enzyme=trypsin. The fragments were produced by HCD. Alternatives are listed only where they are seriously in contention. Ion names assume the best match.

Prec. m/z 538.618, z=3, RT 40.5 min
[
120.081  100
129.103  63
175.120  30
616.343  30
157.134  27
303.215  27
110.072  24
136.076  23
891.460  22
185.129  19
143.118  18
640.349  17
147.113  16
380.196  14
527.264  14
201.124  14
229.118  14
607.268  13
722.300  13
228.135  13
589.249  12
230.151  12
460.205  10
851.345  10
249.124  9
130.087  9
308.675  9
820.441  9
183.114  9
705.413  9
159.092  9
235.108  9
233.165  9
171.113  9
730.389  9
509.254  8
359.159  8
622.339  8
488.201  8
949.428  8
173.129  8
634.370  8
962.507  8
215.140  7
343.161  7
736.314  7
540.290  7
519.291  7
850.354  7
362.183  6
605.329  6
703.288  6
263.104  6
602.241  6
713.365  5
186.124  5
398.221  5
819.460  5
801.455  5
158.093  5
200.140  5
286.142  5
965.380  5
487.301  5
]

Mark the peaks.
110.072 Imm-H; 120.081 Imm-F; 158.093 y1-17; 175.120 y1; 215.140 a2; 303.215 y2; 308.675 y5^2; 362.183 b3-18; 380.196 b3; 398.221 int. IHF; 509.254 b4-18; 519.291 y4; 527.264 b4; 616.343 y5; 622.339 b5-18; 640.349 b5; 713.365 y6-17; 730.389 y6

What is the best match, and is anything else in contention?
EIHFLPFNPTDKR - 0.99

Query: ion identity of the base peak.
The peak at m/z 120.081 comes from Imm-F, that is, the immonium ion of phenylalanine.

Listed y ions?
y1, y2, y4, y5 and y6.

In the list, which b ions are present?
b3, b4 and b5.

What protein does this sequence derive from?
Plasma membrane ATPase (CFC21_060247, A0A9R1GS56), residues 399 to 411.